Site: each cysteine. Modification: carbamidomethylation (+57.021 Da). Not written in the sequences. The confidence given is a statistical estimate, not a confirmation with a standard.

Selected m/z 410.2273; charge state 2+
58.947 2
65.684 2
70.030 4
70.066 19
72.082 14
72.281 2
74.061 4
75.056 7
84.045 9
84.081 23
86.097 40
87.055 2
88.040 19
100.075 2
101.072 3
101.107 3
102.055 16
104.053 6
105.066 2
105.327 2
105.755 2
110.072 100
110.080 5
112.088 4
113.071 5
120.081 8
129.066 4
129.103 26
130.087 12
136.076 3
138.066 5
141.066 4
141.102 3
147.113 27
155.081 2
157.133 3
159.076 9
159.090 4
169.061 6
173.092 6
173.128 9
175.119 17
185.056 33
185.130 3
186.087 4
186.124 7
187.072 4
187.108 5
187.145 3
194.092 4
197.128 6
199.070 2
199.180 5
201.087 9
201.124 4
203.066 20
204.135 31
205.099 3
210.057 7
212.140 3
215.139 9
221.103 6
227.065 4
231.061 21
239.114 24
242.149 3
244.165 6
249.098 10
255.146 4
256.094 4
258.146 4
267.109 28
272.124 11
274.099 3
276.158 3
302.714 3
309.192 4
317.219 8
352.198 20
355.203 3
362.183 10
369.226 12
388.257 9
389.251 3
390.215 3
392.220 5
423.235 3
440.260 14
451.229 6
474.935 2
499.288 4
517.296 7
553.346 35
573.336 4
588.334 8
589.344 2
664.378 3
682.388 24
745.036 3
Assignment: HELAPPR (99%)
PTMs: none
Formula: C36H58N12O10
Calculated monoisotopic mass: 818.4399 Da
Precursor error: +0.2 ppm
Share of listed intensity explained: 43%
Bonds covered: 5 of 6
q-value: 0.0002
Order taken from the database: none
Ion assignments: 110.072 immonium H, 86.097 immonium L/I, 553.346 y(5)+, 267.109 b(2)+, 682.388 y(6)+, 239.114 a(2)+, 352.198 a(3)+, 70.066 immonium P, 175.119 y(1)+, 102.055 immonium E, 440.260 y(4)+, 369.226 y(3)+, 249.098 b(2)-H2O+, 362.183 b(3)-H2O+, 84.045 immonium E-H2O, 451.229 b(4)+, 112.088 immonium R-NH3, 255.146 y(2)-NH3+, 423.235 y(4)-NH3+, 664.378 y(6)-H2O+

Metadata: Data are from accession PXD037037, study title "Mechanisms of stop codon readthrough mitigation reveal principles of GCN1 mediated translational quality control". Organisms in this study: Caenorhabditis elegans and Homo sapiens. Proteolysis: trypsin. Precursors were fragmented using HCD; instrument: Q Exactive HF.